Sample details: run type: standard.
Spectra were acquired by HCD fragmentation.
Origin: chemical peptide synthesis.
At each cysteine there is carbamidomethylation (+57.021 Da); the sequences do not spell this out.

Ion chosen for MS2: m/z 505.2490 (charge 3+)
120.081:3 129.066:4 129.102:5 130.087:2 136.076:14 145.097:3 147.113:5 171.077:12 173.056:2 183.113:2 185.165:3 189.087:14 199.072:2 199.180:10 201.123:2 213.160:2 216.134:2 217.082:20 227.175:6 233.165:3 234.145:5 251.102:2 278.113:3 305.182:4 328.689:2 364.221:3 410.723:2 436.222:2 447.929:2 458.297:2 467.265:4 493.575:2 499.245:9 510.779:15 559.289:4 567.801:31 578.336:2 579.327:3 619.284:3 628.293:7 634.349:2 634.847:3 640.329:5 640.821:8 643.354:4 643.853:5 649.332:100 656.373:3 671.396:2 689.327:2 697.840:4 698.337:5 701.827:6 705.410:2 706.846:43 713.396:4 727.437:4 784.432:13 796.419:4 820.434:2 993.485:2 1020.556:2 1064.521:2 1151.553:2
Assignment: TDYNSLDRIMASK
Confidence in the match: 99%
PTMs: none; Chemical formula: C63H104N18O23S; Calculated monoisotopic mass: 1512.7242 Da; Error: +0.6 ppm; Intensity explained: 70%; Backbone bonds with an ion: 11 of 12
Explained peaks: 147.113 (y1+); 234.145 (y2+); 305.182 (y3+); 436.222 (y4+); 705.410 (y6+); 820.434 (y7+); 410.723 (y7++); 467.265 (y8++); 1020.556 (y9+); 510.779 (y9++); 567.801 (y10++); 649.332 (y11++); 706.846 (y12++); 217.082 (b2+); 129.102 (y1-H2O+); 130.087 (y1-NH3+); 216.134 (y2-H2O+); 559.289 (y10-NH3++); 640.329 (y11-H2O++); 640.821 (y11-NH3++); 697.840 (y12-H2O++); 698.337 (y12-NH3++); 199.072 (b2-H2O+); 189.087 (a2+); 499.245 (precursor-H2O+++); 183.113 (SL-H2O internal); 201.123 (SL internal); 278.113 (YN internal); 136.076 (Imm-Y)